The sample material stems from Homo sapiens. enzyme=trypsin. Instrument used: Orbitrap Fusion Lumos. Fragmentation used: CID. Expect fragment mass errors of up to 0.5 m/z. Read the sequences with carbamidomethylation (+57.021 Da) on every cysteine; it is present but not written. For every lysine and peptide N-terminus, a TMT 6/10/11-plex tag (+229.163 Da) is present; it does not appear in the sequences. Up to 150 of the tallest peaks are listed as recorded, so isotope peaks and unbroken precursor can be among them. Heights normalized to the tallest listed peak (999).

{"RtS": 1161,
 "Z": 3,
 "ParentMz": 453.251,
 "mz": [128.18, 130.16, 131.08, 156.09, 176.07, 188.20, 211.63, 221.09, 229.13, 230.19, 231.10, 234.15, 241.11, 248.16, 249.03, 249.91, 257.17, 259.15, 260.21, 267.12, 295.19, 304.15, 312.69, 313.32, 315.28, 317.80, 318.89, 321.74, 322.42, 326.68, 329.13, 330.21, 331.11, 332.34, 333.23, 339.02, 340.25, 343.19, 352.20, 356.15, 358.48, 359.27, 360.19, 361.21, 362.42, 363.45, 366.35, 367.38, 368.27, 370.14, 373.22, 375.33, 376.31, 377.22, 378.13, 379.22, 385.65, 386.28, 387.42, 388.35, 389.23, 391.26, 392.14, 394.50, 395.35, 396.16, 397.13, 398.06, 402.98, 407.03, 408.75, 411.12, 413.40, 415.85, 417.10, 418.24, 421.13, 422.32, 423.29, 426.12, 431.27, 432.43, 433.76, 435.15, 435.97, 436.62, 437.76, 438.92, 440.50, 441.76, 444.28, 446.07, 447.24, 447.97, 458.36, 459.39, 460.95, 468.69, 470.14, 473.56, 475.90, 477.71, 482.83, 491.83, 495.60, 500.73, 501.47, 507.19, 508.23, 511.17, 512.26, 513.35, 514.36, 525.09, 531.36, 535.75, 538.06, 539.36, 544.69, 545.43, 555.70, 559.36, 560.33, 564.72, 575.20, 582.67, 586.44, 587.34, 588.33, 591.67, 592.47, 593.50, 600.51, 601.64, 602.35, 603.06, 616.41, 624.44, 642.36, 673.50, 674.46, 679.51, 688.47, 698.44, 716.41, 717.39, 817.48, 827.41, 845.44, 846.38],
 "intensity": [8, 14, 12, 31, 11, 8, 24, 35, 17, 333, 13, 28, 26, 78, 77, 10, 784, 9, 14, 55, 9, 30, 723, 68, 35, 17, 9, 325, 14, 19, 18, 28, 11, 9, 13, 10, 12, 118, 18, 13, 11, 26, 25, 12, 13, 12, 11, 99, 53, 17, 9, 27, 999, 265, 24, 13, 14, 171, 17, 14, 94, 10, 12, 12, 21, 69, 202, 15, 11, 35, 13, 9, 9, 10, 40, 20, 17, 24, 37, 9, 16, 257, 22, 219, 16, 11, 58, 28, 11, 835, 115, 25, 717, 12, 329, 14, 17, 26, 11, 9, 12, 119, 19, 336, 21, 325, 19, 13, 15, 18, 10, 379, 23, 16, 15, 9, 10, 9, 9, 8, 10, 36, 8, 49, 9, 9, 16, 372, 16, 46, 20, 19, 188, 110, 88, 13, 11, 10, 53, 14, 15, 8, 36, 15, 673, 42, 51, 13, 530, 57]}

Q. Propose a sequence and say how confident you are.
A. LDEEEHK, probability 0.99

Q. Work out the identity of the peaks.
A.
- 315.28: a1
- 321.74: y3 2+
- 343.19: b1
- 376.31: y1
- 377.22: y1 isotope
- 386.28: y4 2+
- 423.29: b5 2+
- 447.24: prec-H2O 3+
- 458.36: b2
- 459.39: b2 isotope
- 491.83: b6 2+
- 513.35: y2
- 514.36: y2 isotope
- 559.36: a3
- 587.34: b3
- 588.33: b3 isotope
- 642.36: y3
- 716.41: b4
- 717.39: b4 isotope
- 845.44: b5
- 846.38: b5 isotope

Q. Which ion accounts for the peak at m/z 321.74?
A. The peak at m/z 321.74 is y3 2+: the last 3 residues (EHK), charge 2+.

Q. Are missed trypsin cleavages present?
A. Zero missed sites.

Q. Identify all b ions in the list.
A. b1, b2, b3, b4, b5 and b6.

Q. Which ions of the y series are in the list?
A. y1, y2, y3 and y4.